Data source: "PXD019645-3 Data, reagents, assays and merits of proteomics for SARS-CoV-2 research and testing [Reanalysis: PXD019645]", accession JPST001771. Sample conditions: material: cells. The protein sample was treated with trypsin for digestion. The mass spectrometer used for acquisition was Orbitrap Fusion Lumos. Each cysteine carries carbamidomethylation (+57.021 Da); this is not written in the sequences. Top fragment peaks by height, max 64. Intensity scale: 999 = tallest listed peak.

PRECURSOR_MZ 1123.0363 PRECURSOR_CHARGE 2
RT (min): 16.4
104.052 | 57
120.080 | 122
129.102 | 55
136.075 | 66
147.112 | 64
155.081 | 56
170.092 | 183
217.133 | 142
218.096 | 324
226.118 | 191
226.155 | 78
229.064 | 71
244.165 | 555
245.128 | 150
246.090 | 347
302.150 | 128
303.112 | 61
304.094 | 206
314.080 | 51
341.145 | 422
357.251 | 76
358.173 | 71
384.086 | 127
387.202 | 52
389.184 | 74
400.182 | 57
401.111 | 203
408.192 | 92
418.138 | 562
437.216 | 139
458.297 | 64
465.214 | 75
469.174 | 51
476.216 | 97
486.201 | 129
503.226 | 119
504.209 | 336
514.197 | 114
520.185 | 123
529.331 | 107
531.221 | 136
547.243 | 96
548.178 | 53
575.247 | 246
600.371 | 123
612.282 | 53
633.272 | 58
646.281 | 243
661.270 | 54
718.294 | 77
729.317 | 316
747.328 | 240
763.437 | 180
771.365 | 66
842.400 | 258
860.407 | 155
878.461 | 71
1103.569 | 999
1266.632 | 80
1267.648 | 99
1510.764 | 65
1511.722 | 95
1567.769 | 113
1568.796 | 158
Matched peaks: {"y1": 147.112, "y2": 244.165, "y3": 357.251, "y4": 458.297, "y5": 529.331, "y6": 600.371, "y7": 763.437, "y8": 878.461, "y10": 1103.569, "y11": 1266.632, "y13": 1510.764, "y14": 1567.769, "b2": 246.090, "b3": 303.112, "b4": 418.138, "b5": 531.221, "y1-H2O": 129.102, "y2-H2O": 226.155, "b2-NH3": 229.064, "b4-NH3": 401.111, "b5-NH3": 514.197, "b6-NH3": 661.270, "a2": 218.096, "a5": 503.226, "internal GP": 155.081, "internal PF-CO": 217.133, "internal PQ": 226.118, "internal PF": 245.128, "internal FGP": 302.150, "internal MGD": 304.094, "internal PQD": 341.145, "internal YPQ": 389.184, "internal PFY": 408.192, "internal GPFY": 465.214, "internal YPQD": 504.209, "internal PQDYA": 575.247, "internal PQDYAA": 646.281, "imm(M)": 104.052, "imm(F)": 120.080, "imm(Y)": 136.075}
Peptide matches:
1) NMGDLFGPFYPQDYAATLPK (confidence 99%)
Modifications: none; Calculated mass: 2244.0561 Da; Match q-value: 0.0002; Neutral mass: 2244.058 Da; Order taken from the database: N1-M2, P8-F9, P11-Q12